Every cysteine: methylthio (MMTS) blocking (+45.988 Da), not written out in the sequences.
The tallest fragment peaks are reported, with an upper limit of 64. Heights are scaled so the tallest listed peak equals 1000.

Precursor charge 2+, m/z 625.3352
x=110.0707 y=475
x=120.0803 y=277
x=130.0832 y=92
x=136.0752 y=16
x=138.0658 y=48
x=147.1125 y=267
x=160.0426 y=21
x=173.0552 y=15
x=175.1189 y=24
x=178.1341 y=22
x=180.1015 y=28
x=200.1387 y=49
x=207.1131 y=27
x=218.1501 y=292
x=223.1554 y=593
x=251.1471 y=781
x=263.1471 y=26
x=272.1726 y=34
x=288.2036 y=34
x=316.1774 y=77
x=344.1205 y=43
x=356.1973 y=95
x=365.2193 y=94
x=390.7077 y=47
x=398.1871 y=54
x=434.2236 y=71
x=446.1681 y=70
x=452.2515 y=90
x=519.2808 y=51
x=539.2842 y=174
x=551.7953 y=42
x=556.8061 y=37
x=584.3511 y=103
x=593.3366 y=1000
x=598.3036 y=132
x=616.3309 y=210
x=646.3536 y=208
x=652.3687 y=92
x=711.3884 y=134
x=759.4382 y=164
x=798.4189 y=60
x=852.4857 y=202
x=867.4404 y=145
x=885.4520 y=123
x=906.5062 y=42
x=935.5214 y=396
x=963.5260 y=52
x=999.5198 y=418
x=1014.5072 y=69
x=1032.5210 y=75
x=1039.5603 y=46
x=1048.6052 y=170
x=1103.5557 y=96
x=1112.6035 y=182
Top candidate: HLM[Oxidation]SLISSFAK [99%]
Modified residues: oxidation on M3; Molecular formula: C56H92N14O16S; Error: +1.8 ppm; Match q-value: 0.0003; Protein match: Carboxylic ester hydrolase (ACE-1, F6LW93)
Fragment ions:
  147.11 y1
  218.15 y2
  365.22 y3
  452.25 y4
  539.28 y5
  652.37 y6
  852.49 y8
  999.52 y9
  1112.60 y10
  556.81 y10^2
  398.19 b3
  598.30 b5
  711.39 b6
  356.20 b6^2
  798.42 b7
  885.45 b8
  1032.52 b9
  1103.56 b10
  200.14 y2-H2O
  935.52 y9-CH4SO
  1048.61 y10-CH4SO
  390.71 b7-H2O^2
  867.44 b8-H2O
  434.22 b8-H2O^2
  1014.51 b9-H2O
  1039.56 b10-CH4SO
  223.16 a2
  593.34 precursor-CH4SO^2
  616.33 precursor-H2O^2
  110.07 imm H
  120.08 imm F

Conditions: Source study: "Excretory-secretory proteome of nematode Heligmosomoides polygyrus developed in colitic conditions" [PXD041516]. Organism: Heligmosomoides polygyrus bakeri. Recorded for this sample: material: excretory-secretory products; time: L4 stage (6 days post infection). Proteolytic enzyme: trypsin. Acquired on LTQ Orbitrap Elite.